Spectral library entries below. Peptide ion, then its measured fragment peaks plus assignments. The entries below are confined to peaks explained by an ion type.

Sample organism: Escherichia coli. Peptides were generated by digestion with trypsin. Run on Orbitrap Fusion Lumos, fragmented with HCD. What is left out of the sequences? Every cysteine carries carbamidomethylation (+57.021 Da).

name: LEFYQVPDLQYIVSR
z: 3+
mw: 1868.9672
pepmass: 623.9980
moz: [175.12,215.14,243.13,262.15,319.19,326.17,361.22,374.21,383.22,390.20,439.20,454.23,474.31,545.80,586.33,595.33,637.37,681.33,765.43,780.40,878.51,992.48,993.54,1088.54,1090.59,1105.56,1233.62]
relInt: [151,140,231,86,112,79,366,92,79,164,131,138,434,999,239,194,666,284,364,473,101,86,112,166,497,75,95]
annotation: ["y1","a2","b2","y2","y5^2+","int. PDL","y3","y6-H2O^2+","y6^2+","b3","int. FYQ","int. PDLQ","y4","y9^2+","y10-H2O^2+","y10^2+","y5","b5","y6","b6","y7","b8","y8","b9-NH3","y9","b9","b10"]
Chance of being right: 99%

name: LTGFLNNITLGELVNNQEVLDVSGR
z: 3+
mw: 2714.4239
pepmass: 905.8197
moz: [215.14,229.09,232.14,300.16,319.17,391.24,418.24,419.23,486.20,533.27,615.81,646.35,665.34,743.38,745.42,760.40,856.46,873.49,874.47,900.14,913.48,921.99,956.52,957.52,974.53,1002.52,1035.55,1069.61,1087.62,1099.54,1116.57,1144.64,1213.58,1230.61,1255.67,1256.66,1273.68,1312.65,1329.68,1386.77,1485.84]
relInt: [86,71,182,108,691,81,321,80,72,519,189,708,98,121,557,119,158,347,633,384,90,202,70,82,170,282,93,106,267,79,332,90,316,999,70,109,495,105,249,212,152]
annotation: ["b2","int. NN","y2","int. LGE","y3","a4","y4","b4","int. NNQE","y5","y11^2+","b6","y12^2+","b7-NH3","y7","b7","b8-NH3","b8","y8","p-NH3^3+","y17-NH3^2+","y17^2+","b9-H2O","b9-NH3","b9","y9","y19^2+","b10-H2O","b10","y10-NH3","y10","b11","y11-NH3","y11","b12-H2O","b12-NH3","b12","y12-NH3","y12","b13","b14"]
Chance of being right: 99%